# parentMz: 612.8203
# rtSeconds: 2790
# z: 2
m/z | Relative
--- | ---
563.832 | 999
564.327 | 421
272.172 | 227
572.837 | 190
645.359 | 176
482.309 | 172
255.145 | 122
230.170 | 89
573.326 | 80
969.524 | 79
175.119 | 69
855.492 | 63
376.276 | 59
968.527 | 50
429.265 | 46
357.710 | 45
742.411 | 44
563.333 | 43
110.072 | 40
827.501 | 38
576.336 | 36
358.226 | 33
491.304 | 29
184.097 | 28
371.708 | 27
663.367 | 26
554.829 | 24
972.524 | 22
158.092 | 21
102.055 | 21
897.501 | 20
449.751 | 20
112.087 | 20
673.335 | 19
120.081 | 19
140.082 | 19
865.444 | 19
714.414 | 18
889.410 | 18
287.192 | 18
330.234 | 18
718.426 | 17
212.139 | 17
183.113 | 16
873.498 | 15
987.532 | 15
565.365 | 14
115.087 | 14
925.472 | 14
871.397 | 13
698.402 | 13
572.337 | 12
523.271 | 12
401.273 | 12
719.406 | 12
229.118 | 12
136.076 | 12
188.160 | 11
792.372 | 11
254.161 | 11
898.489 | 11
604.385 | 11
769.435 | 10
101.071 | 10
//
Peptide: [+229.1629]-GAAFS[+79.9663]PIPR, probability 99%
Theoretical neutral mass: 1223.6267 Da; Precursor mass error: -0.5 ppm; Backbone bonds with an ion: 7 of 8; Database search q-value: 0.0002; Stretches of unproven order: P6-I7
Peak identities: 112.087 = imm R-NH3 | 120.081 = imm F | 158.092 = y1-NH3 | 175.119 = y1 | 230.170 = cleaved tag | 254.161 = y2-H2O | 255.145 = y2-NH3 | 272.172 = y2 | 287.192 = b1 | 330.234 = a2 | 358.226 = b2 | 401.273 = a3 | 429.265 = b3 | 482.309 = y4 | 563.832 = parent-H3PO4++ | 576.336 = b4 | 645.359 = b5-H3PO4 | 698.402 = y6-H3PO4 | 742.411 = b6-H3PO4 | 769.435 = y7-H3PO4 | 855.492 = b7-H3PO4

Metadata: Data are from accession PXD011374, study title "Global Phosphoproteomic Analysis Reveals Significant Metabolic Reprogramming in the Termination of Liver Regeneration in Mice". The sample is from Mus musculus. Conditions of this sample: material: liver; extract: phosphopeptides (IMAC enrichment). Peptides were produced with trypsin as the protease. Precursors were fragmented using HCD; instrument: Q Exactive Plus.